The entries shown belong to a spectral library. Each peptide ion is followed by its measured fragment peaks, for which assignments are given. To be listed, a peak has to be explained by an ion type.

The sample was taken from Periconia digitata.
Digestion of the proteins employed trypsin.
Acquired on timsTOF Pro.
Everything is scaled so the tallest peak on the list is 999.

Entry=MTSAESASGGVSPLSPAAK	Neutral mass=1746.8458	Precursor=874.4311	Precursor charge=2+
386.235(83) "y4"
502.192(17) "b5-18"
520.207(12) "b5"
607.227(21) "b6"
660.265(31) "b7-18"
678.274(65) "b7"
683.404(168) "y7"
747.298(36) "b8-18"
765.302(33) "b8"
770.436(243) "y8"
808.905(36) "y18^2"
822.324(26) "b9"
861.332(11) "b10-18"
865.427(32) "p-18^2"
869.493(14) "y9"
879.344(27) "b10"
926.529(55) "y10"
960.412(81) "b11-18"
978.416(122) "b11"
983.544(173) "y11"
1047.437(21) "b12-18"
1065.452(78) "b12"
1070.572(140) "y12"
1141.612(41) "y13"
1228.643(55) "y14"
1515.772(31) "y17"
1601.717(10) "b18"
1747.838(999) "p"
Posterior probability: 99%